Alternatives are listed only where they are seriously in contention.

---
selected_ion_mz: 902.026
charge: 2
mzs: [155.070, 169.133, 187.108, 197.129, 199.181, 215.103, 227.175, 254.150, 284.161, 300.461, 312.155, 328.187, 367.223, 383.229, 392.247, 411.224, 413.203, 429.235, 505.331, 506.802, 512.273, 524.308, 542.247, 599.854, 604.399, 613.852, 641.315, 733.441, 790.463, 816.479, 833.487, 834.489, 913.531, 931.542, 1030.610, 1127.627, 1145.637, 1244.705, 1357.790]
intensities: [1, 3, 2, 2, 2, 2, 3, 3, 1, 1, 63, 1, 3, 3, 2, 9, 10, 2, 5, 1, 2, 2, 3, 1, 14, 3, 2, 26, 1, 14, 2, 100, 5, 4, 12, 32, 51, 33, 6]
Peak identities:
834.489,b5
312.155,internal-PVD
1145.637,b8
1244.705,b9
1127.627,b8-H2O
733.441,b4
604.399,b3
816.479,b5-H2O
1030.610,b7
413.203,internal-TPVD
411.224,internal-PVDV
1357.790,b10
913.531,b6-H2O
505.331,b2
931.542,b6
227.175,internal-IL
169.133,internal-PV-CO
197.129,internal-PV
187.108,internal-SV
392.247,b1
524.308,internal-PVDVI
215.103,internal-VD
199.181,internal-IL-CO
328.187,internal-DVI
Matches:
1) [TMTpro]-SIVETPVDVILASVG (99%)
Modified residues: a TMTpro tag on the N-terminus
Monoisotopic mass: 1802.0362 Da
Share of listed intensity explained: 93%
Taxon: Python bivittatus
Observed mass: 1802.037 Da
Order not shown by the fragments: L11-G15

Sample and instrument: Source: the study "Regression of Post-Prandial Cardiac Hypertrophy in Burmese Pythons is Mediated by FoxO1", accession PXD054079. The sample was prepared from Python bivittatus. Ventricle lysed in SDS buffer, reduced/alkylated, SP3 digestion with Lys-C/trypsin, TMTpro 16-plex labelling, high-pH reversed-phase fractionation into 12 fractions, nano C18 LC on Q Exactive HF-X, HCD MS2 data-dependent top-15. Sample details: material: heart ventricle tissue; mixed: pooled feeding timepoints (TMT multiplex). Enzyme used for proteolysis: trypsin. Acquisition instrument: Q Exactive HF-X. Fragment m/z values are singly charged equivalents where a charge could be assigned, and as recorded otherwise.